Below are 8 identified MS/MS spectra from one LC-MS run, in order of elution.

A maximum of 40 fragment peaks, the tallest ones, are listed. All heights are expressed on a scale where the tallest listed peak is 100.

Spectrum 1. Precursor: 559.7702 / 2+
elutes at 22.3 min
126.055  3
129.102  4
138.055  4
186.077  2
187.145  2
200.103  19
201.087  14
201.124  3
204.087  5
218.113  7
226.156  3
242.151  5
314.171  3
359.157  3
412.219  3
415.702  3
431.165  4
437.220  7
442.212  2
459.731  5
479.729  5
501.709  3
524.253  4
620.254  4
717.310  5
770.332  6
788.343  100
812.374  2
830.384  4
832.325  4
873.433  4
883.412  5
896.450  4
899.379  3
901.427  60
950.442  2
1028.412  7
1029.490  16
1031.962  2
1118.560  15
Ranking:
- APKDSSSDLQA, firm
Fragment ions:
ion	m/z
y2 +QA	218.113
y9	950.442
y10++ +P	524.253
b4	412.219
b8	788.343
b9 +L	901.427
b10 +Q	1029.490
y2-H2O	200.103
y2-NH3	201.087
y3-NH3	314.171
b8-H2O	770.332
b9-H2O	883.412
b9-H2O++	442.212
a9	873.433
internal-PK	226.156
internal-LQ	242.151

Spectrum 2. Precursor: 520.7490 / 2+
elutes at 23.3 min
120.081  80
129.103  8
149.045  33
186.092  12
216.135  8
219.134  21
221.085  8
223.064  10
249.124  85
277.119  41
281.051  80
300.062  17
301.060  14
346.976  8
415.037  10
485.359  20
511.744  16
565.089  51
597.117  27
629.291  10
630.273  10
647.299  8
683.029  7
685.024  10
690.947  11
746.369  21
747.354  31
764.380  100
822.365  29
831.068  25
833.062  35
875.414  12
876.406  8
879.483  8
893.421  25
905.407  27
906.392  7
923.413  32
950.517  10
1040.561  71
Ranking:
- FESKESNTV, firm
Fragment ions:
ion	m/z
y2 +TV	219.134
y7	764.380
y8 +E	893.421
b2 +FE	277.119
b7	822.365
b8 +T	923.413
y7-H2O	746.369
y7-NH3	747.354
y8-H2O	875.414
b8-H2O	905.407
b8-NH3	906.392
a2	249.124
precursor-H2O++	511.744
internal-SK	216.135
imm. F	120.081

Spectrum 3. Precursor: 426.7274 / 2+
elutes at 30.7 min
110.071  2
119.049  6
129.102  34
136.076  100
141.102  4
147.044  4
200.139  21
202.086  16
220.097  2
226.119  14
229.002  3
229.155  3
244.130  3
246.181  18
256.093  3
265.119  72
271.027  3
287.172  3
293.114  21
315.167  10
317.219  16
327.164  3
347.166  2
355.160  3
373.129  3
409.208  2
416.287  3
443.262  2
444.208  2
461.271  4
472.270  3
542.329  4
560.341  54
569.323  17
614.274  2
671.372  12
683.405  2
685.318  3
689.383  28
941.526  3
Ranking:
- YEGSVAKV, firm
Fragment ions:
ion	m/z
y2 +KV	246.181
y3 +A	317.219
y4 +V	416.287
y6 +GS	560.341
y7 +E	689.383
b2 +YE	293.114
y2-NH3	229.155
y6-H2O	542.329
y7-H2O	671.372
a2	265.119
internal-AK	200.139
internal-GSV-H2O	226.119
internal-GSV	244.130
internal-GSVA	315.167
imm. Y	136.076

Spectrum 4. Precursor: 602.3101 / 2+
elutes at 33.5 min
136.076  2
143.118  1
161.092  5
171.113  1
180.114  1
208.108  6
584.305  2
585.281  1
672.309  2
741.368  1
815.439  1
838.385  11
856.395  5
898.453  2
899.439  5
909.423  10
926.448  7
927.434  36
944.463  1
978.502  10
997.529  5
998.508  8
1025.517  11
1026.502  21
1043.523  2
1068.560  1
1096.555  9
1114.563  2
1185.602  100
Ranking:
- QPYGRSPSAVAA, good
Fragment ions:
ion	m/z
y2 +AA	161.092
y9	815.439
y10 +Y	978.502
b9	944.463
b10 +V	1043.523
b11 +A	1114.563
b2-H2O	208.108
b5-NH3	585.281
b6-NH3	672.309
b8-NH3	856.395
b9-H2O	926.448
b9-NH3	927.434
b10-H2O	1025.517
b10-NH3	1026.502
b11-H2O	1096.555
internal-AV-CO	143.118
internal-AV	171.113
imm. Y	136.076

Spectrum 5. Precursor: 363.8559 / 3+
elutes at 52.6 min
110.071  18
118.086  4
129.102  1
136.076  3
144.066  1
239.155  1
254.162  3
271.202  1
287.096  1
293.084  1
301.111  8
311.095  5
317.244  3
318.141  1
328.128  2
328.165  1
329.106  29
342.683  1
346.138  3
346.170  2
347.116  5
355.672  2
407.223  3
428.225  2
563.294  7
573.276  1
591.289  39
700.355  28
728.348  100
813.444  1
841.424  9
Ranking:
- RPSSYHIMV, firm
Fragment ions:
ion	m/z
y1 +V	118.086
b2 +RP	254.162
b4 +SS	428.225
b5 +Y	591.289
b6 +H	728.348
b7 +I	841.424
b5-H2O	573.276
b6-H2O++	355.672
a5	563.294
a6	700.355
imm. H	110.071
imm. Y	136.076

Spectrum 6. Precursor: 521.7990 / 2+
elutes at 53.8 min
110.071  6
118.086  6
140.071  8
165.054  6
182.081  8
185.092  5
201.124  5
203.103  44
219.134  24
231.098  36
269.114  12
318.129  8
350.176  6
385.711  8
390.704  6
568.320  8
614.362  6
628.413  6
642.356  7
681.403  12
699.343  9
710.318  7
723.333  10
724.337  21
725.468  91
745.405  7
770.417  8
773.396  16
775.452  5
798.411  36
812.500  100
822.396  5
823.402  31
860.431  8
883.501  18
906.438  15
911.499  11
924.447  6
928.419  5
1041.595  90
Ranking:
- TESPQRVII, firm
Fragment ions:
ion	m/z
y5	628.413
y6 +P	725.468
y7 +S	812.500
b2 +TE	231.098
b3 +S	318.129
b6 +PQR	699.343
b6++	350.176
b7 +V	798.411
b8 +I	911.499
b7-H2O++	390.704
a2	203.103
a7	770.417
a8	883.501
internal-SP	185.092
Probable co-eluting peptide: LTDRGVMSY, 2+, precursor 521.26. Ions: y1 182.081, y2 269.114, b6 642.356, b7 773.396, b8 860.431, y8 928.419

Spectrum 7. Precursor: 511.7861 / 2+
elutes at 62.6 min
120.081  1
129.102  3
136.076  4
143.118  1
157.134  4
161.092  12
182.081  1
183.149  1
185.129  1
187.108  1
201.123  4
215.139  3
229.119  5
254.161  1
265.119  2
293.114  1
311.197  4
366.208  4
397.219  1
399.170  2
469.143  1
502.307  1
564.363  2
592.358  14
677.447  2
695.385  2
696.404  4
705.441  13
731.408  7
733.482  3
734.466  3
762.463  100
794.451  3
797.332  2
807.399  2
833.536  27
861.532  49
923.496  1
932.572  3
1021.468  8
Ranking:
- VEVNIAHQI, good
Fragment ions:
ion	m/z
y3 +HQI	397.219
y6 +NIA	695.385
y7 +V	794.451
y8 +E	923.496
b2 +VE	229.119
a2	201.123
Probable co-eluting peptide: RPLPGALGVAA, 2+, precursor 511.31. Ions: y2 161.092, b2 254.161, b6 592.358, b7 705.441, b8 762.463, b9 861.532, b10 932.572

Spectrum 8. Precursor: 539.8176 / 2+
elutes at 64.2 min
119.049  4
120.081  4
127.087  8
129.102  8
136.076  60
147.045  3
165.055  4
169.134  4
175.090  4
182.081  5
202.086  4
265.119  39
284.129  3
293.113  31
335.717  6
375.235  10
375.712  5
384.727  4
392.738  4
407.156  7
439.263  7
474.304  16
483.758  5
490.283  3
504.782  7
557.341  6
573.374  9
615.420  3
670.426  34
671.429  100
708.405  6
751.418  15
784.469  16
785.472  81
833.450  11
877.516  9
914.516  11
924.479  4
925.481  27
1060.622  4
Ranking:
- KELFSVRSL, good
Fragment ions:
ion	m/z
y3 +RSL	375.235
y4 +V	474.304
y6 +FS	708.405
imm. F	120.081
Probable co-eluting peptide: YENPVVSRI, 2+, precursor 538.79. Ions: b2 293.113, b3 407.156, y5 573.374, y6 670.426, y7 784.469

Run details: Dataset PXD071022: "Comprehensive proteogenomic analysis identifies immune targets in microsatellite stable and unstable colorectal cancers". Source organism: Homo sapiens. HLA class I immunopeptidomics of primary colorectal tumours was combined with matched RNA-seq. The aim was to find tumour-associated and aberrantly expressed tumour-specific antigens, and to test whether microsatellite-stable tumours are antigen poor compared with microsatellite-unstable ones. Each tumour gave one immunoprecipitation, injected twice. No protease step here; the peptides were measured undigested. Instrument: Orbitrap Ascend.